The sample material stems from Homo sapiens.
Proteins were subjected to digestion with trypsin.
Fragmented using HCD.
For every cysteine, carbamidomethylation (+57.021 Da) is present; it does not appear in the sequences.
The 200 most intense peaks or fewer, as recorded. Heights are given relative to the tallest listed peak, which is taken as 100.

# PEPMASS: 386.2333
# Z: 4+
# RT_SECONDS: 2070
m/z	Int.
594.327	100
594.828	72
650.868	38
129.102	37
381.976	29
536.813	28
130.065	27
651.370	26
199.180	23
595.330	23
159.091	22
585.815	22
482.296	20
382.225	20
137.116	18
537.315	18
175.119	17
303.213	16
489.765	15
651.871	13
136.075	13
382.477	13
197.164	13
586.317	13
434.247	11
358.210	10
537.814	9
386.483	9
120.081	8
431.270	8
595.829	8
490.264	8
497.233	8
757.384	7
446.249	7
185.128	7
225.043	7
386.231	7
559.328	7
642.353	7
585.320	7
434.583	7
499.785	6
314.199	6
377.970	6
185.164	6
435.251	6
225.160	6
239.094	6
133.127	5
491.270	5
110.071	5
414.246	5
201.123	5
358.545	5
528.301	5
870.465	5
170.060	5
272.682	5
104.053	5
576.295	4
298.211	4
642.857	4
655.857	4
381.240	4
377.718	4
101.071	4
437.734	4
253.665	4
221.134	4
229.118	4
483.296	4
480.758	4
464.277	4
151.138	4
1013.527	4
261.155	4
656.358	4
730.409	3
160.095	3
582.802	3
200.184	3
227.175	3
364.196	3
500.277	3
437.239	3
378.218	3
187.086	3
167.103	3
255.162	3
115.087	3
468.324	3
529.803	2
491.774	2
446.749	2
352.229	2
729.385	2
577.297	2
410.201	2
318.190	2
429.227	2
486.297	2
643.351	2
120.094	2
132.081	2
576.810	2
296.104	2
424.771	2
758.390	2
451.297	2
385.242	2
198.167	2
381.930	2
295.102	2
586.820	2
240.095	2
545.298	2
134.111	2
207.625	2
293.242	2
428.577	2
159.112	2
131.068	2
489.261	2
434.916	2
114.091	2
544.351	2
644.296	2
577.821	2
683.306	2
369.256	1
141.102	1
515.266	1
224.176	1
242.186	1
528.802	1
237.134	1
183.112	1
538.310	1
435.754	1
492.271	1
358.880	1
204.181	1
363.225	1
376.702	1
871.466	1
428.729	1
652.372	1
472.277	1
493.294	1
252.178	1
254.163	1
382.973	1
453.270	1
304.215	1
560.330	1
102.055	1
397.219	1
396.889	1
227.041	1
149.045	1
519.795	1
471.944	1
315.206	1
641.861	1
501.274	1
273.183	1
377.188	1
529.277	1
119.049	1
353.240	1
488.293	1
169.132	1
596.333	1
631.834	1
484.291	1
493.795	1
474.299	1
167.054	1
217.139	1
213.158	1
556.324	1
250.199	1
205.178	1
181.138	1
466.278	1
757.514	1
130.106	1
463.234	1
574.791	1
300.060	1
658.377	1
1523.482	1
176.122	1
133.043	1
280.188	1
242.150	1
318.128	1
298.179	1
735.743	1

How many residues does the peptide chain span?
Residues: 13.

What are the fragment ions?
175.119	y1
303.213	y2
431.270	y3
544.351	y4
272.682	y4++
493.294	y8++
536.813	y9++
358.210	y9+++
594.327	y10++
650.868	y11++
434.247	y11+++
471.944	y12+++
242.186	b2
499.785	b9++
556.324	b10++
414.246	y3-NH3
207.625	y3-NH3++
484.291	y8-H2O++
528.301	y9-NH3++
585.320	y10-H2O++
585.815	y10-NH3++
641.861	y11-H2O++
642.353	y11-NH3++
224.176	b2-H2O
225.160	b2-NH3
169.132	b3-H2O++
453.270	b4-NH3
381.976	parent-NH3++++
386.231	parent++++
199.180	int. II-CO
201.123	int. ID-CO
227.175	int. II
229.118	int. ID
242.150	int. LQ
101.071	Q immonium
102.055	E immonium
176.122	y1 M+1
200.184	int. II-CO M+1
273.183	y4++ M+1
304.215	y2 M+1
358.545	y9+++ M+1
358.880	y9+++ M+2
382.225	parent-NH3++++ M+1
382.477	parent-NH3++++ M+2
386.483	parent++++ M+1
434.583	y11+++ M+1
434.916	y11+++ M+2
472.277	y12+++ M+1
493.795	y8++ M+1
528.802	y9-NH3++ M+1
537.315	y9++ M+1
537.814	y9++ M+2
586.317	y10-NH3++ M+1
586.820	y10-NH3++ M+2
594.828	y10++ M+1
595.330	y10++ M+2
595.829	y10++ M+3
642.857	y11-NH3++ M+1
651.370	y11++ M+1
651.871	y11++ M+2
652.372	y11++ M+3

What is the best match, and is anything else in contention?
  KIIDSVRGELQKR, 99%

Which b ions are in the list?
b2, b9 and b10.

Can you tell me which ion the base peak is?
The ion y10++ gives the peak at m/z 594.327; it corresponds to the last 10 residues (DSVRGELQKR), charge 2+.

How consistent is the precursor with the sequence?
m/z (calc) = 386.2335; error = -0.5 ppm.

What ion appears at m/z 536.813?
What appears at m/z 536.813 is y9++, namely the last 9 residues (SVRGELQKR), charge 2+.